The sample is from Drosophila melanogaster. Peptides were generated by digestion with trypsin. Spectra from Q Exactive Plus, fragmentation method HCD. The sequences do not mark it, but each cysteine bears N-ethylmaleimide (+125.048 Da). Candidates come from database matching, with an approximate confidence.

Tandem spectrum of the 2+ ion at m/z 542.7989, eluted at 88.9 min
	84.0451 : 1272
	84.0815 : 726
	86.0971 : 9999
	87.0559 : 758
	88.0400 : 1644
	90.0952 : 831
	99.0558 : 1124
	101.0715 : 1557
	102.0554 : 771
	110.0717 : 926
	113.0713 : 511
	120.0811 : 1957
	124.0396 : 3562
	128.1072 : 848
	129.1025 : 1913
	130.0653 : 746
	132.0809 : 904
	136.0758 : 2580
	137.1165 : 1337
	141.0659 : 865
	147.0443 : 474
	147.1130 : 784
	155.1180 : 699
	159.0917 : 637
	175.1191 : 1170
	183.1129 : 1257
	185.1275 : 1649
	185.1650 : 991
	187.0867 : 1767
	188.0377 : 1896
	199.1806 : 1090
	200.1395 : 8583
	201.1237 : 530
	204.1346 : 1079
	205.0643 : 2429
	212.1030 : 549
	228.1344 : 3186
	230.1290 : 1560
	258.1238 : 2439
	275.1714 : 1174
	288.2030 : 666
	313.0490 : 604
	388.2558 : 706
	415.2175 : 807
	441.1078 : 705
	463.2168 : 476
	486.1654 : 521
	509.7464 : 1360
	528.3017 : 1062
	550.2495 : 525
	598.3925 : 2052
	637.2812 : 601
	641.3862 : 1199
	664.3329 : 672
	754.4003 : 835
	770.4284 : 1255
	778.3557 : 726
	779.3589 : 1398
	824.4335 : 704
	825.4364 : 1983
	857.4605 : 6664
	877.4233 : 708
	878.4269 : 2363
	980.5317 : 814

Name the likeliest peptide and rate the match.
1. NLSELLTER(+10) [99%]

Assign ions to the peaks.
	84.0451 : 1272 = Imm-E-H2O
	84.0815 : 726 = ?
	86.0971 : 9999 = Imm-L/I
	87.0559 : 758 = a1
	88.0400 : 1644 = ?
	90.0952 : 831 = ?
	99.0558 : 1124 = ?
	101.0715 : 1557 = ?
	102.0554 : 771 = Imm-E
	110.0717 : 926 = ?
	113.0713 : 511 = ?
	120.0811 : 1957 = ?
	124.0396 : 3562 = ?
	128.1072 : 848 = ?
	129.1025 : 1913 = ?
	130.0653 : 746 = ?
	132.0809 : 904 = ?
	136.0758 : 2580 = ?
	137.1165 : 1337 = ?
	141.0659 : 865 = ?
	147.0443 : 474 = ?
	147.1130 : 784 = ?
	155.1180 : 699 = ?
	159.0917 : 637 = ?
	175.1191 : 1170 = ?
	183.1129 : 1257 = ?
	185.1275 : 1649 = y1
	185.1650 : 991 = ?
	187.0867 : 1767 = ?
	188.0377 : 1896 = ?
	199.1806 : 1090 = ?
	200.1395 : 8583 = a2
	201.1237 : 530 = ?
	204.1346 : 1079 = ?
	205.0643 : 2429 = ?
	212.1030 : 549 = ?
	228.1344 : 3186 = b2
	230.1290 : 1560 = ?
	258.1238 : 2439 = ?
	275.1714 : 1174 = ?
	288.2030 : 666 = ?
	313.0490 : 604 = ?
	388.2558 : 706 = ?
	415.2175 : 807 = y3
	441.1078 : 705 = ?
	463.2168 : 476 = ?
	486.1654 : 521 = ?
	509.7464 : 1360 = ?
	528.3017 : 1062 = y4
	550.2495 : 525 = ?
	598.3925 : 2052 = ?
	637.2812 : 601 = ?
	641.3862 : 1199 = y5
	664.3329 : 672 = ?
	754.4003 : 835 = b7-NH3
	770.4284 : 1255 = y6
	778.3557 : 726 = ?
	779.3589 : 1398 = ?
	824.4335 : 704 = ?
	825.4364 : 1983 = ?
	857.4605 : 6664 = y7
	877.4233 : 708 = ?
	878.4269 : 2363 = ?
	980.5317 : 814 = ?

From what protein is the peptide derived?
Uncharacterized protein, isoform B (CG14192, M9PI06), residues 198 to 206 (not unique: other genes encoding it, 2).

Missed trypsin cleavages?
Zero missed sites.